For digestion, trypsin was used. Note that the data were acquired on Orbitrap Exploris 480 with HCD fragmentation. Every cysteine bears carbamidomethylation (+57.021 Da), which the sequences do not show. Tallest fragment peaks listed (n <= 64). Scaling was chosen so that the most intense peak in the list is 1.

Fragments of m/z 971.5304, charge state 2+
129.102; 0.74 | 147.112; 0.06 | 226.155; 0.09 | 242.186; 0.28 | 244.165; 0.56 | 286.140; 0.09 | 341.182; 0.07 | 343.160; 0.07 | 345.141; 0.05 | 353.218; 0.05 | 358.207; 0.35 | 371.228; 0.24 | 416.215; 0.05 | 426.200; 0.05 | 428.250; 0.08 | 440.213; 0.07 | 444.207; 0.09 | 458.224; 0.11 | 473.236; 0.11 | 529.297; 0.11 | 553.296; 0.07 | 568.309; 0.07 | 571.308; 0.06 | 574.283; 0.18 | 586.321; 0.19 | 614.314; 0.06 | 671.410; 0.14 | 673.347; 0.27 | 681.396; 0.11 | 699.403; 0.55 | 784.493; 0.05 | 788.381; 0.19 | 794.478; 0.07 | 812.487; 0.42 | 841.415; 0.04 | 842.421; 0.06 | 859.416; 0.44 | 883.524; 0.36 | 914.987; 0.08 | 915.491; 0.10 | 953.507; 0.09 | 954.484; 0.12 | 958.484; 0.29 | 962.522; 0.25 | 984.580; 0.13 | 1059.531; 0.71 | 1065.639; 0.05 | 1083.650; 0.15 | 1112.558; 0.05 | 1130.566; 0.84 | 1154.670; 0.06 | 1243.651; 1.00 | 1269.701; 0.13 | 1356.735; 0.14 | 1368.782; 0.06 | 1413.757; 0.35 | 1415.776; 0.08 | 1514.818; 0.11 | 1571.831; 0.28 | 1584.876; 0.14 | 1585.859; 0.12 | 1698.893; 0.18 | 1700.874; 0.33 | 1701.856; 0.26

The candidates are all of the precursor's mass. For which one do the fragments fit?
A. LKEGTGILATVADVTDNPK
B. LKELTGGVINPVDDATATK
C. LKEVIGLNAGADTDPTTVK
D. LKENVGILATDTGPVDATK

Answer A: LKEGTGILATVADVTDNPK. The b and y ion matches total 32 for A, 8 for B, 6 for C and 6 for D.

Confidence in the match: firm
Peak assignments: 129.102 y1-H2O, 147.112 y1, 226.155 y2-H2O, 242.186 b2, 244.165 y2, 286.140 int. VAD, 341.182 y3-NH3, 345.141 int. EGTG, 353.218 b3-H2O, 358.207 y3, 371.228 b3, 416.215 int. KEGT, 428.250 b4, 473.236 y4, 529.297 b5, 568.309 b6-H2O, 574.283 y5, 586.321 b6, 671.410 a7, 673.347 y6, 681.396 b7-H2O, 699.403 b7, 784.493 a8, 788.381 y7, 794.478 b8-H2O, 812.487 b8, 841.415 y8-H2O, 842.421 y17-NH3++, 859.416 y8, 883.524 b9, 914.987 y18++, 915.491 y18++ isotope, 958.484 y9, 962.522 parent-H2O++, 984.580 b10, 1059.531 y10, 1065.639 b11-H2O, 1083.650 b11, 1112.558 y11-H2O, 1130.566 y11, 1154.670 b12, 1243.651 y12, 1269.701 b13, 1356.735 y13, 1368.782 b14, 1413.757 y14, 1514.818 y15, 1571.831 y16, 1698.893 b17, 1700.874 y17